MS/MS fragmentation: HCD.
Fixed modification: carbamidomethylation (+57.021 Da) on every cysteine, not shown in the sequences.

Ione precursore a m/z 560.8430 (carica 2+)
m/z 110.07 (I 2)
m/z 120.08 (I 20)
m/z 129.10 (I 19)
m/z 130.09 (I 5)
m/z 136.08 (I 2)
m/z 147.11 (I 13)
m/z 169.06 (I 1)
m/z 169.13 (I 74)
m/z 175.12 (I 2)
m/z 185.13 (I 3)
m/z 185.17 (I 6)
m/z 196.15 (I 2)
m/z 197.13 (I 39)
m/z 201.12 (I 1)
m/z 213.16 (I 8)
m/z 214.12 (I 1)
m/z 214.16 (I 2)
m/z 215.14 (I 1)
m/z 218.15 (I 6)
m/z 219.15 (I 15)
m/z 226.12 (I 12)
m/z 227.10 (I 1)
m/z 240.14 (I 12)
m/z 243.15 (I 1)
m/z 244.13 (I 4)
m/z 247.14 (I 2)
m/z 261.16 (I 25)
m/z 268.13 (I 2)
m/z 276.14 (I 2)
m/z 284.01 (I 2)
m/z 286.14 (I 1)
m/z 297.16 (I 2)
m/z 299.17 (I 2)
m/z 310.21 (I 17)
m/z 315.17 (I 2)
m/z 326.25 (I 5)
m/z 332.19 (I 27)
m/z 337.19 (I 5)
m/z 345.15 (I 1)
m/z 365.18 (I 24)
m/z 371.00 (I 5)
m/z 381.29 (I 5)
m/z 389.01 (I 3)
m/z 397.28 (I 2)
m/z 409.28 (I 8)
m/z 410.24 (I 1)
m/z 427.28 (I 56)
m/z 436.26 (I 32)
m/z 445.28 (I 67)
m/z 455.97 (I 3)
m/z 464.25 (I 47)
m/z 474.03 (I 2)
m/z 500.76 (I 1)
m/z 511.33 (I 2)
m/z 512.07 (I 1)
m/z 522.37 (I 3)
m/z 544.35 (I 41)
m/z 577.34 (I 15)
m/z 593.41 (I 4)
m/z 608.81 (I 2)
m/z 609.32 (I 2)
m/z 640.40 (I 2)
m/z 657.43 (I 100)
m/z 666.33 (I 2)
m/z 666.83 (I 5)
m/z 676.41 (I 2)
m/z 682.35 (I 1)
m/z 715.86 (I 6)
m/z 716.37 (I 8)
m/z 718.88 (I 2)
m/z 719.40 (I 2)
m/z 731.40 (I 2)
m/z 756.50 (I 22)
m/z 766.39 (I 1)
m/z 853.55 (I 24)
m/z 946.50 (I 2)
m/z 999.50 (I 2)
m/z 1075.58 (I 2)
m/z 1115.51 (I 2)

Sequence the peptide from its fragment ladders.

Precursor at m/z 560.8430 and 2+, hence neutral mass 1119.671 Da.

The y series goes from the C-terminus, and its starting value is water plus a proton (19.018):
y1 147.11: +128.09 = K
y2 261.16: +114.05 = N
y3 332.19: +71.03 = A
y4 445.28: +113.09 = L/I
y5 544.35: +99.07 = V
y6 657.43: +113.08 = L/I
y7 756.50: +99.07 = V
y8 853.55: +97.05 = P
Gap from the last y ion to MH+: 267.13 = a gap, left open

The b ions, taken from the N-terminus, build up from a proton (1.007):
b(n) 169.06: +168.05 = a gap, left open
b(n) 268.13: +99.07 = V
b(n) 365.18: +97.05 = P
b(n) 464.25: +99.07 = V
b(n) 577.34: +113.09 = L/I
b(n) 676.41: +99.07 = V

What the steps support is <168.05>VPVLVLANK; they leave the rest open. Leu and Ile weigh the same, so both are written L.

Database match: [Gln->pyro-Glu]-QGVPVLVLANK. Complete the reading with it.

- [Gln->pyro-Glu]-QG: calculated 168.053, observed 168.05
Total: 1119.665 Da calculated, 1119.671 Da from the precursor.

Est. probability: 99%
Labelled peaks:
m/z 147.11: y1 +K
m/z 261.16: y2 +N
m/z 332.19: y3 +A
m/z 445.28: y4 +L
m/z 544.35: y5 +V
m/z 657.43: y6 +L
m/z 756.50: y7 +V
m/z 853.55: y8 +P
m/z 427.28: y8^2+
m/z 169.06: b2 +[Gln->pyro-Glu]-QG
m/z 268.13: b3 +V
m/z 365.18: b4 +P
m/z 464.25: b5 +V
m/z 577.34: b6 +L
m/z 676.41: b7 +V
m/z 129.10: y1-18
m/z 130.09: y1-17
m/z 243.15: y2-18
m/z 244.13: y2-17
m/z 315.17: y3-17
m/z 640.40: y6-17
m/z 240.14: a3
m/z 337.19: a4
m/z 436.26: a5
m/z 169.13: internal VP-28
m/z 185.13: internal LA
m/z 185.17: internal VL-28
m/z 197.13: internal VP
m/z 213.16: internal VL
m/z 299.17: internal LAN
m/z 310.21: internal PVL
m/z 326.25: internal LVL
m/z 397.28: internal LVLA
m/z 409.28: internal VPVL
m/z 522.37: internal PVLVL
m/z 593.41: internal PVLVLA